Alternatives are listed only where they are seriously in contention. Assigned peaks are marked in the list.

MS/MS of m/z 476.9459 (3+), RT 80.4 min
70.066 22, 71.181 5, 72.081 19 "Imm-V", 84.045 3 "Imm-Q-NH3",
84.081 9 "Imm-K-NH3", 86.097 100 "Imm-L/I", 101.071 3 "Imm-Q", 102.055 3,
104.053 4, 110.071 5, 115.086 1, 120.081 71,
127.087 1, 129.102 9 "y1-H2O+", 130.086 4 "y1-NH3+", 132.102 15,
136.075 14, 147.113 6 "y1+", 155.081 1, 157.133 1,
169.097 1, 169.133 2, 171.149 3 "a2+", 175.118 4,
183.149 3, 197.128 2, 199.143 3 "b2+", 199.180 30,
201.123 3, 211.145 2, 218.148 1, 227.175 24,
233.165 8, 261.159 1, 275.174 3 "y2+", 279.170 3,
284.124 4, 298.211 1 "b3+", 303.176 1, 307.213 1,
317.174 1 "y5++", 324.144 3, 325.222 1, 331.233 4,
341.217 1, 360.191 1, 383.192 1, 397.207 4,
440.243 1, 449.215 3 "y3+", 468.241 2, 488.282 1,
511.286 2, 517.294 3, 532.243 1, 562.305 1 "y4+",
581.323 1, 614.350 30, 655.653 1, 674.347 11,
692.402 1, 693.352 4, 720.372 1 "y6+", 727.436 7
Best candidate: VVVVQAISALC(+71.04)QK
Confidence: confident
Error: -0.8 ppm; Backbone bonds with an ion: 8 of 12; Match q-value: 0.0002; Precursor neutral mass: 1427.816 Da

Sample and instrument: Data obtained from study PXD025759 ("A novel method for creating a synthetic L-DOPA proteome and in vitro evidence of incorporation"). This sample is of Homo sapiens origin. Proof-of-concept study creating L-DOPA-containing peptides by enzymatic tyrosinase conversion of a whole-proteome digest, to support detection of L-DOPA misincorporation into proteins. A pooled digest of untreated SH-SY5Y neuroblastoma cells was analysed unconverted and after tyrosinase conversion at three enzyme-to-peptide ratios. Sample details: strain: SH-SY5Y; material: cell lysate tryptic digest (pooled, untreated cells); treatment: none (unconverted control digest); dose: none. Proteolysis was carried out with trypsin. Run on Q Exactive.